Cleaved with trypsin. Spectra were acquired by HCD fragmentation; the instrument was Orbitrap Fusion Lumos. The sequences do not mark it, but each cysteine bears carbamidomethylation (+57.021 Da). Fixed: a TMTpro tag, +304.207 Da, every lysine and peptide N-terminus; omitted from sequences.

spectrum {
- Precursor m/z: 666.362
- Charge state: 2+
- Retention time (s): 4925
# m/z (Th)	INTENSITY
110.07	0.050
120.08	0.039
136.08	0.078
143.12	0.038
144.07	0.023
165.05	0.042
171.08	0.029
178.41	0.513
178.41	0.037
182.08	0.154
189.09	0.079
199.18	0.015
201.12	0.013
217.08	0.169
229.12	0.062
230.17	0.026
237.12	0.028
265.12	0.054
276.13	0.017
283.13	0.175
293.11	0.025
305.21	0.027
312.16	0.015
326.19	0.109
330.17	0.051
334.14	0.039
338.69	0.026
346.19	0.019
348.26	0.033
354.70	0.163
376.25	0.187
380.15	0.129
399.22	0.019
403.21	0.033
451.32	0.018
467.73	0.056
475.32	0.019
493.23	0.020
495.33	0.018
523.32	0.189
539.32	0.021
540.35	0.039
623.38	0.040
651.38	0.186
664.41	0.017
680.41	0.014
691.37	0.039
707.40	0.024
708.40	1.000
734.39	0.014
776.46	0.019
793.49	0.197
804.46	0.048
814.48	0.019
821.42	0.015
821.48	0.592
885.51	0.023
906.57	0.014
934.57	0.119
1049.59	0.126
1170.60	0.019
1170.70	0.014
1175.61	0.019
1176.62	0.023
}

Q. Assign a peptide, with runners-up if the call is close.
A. AFQGLLDTY, confident, 99%

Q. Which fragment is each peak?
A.
120.08	Imm-F
136.08	Imm-Y
182.08	y1
189.09	internal DT-CO
201.12	internal LD-CO
217.08	internal DT
229.12	internal LD
265.12	y2-H2O
276.13	internal FQ
283.13	y2
305.21	cleaved tag
312.16	internal LDT-H2O
330.17	internal LDT
348.26	a1
376.25	b1
380.15	y3-H2O
399.22	internal GLLD
493.23	y4-H2O
495.33	a2
523.32	b2
623.38	a3
651.38	b3
680.41	a4
691.37	b4-NH3
708.40	b4
793.49	a5
804.46	b5-NH3
821.48	b5
906.57	a6
934.57	b6
1049.59	b7

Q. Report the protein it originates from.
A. Nicotinate phosphoribosyltransferase (NAPRT, Q6XQN6), residues 282 to 290.

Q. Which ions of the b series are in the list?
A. b1, b2, b3, b4, b5, b6 and b7.

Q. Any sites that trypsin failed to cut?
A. No, none.

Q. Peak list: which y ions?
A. y1 and y2.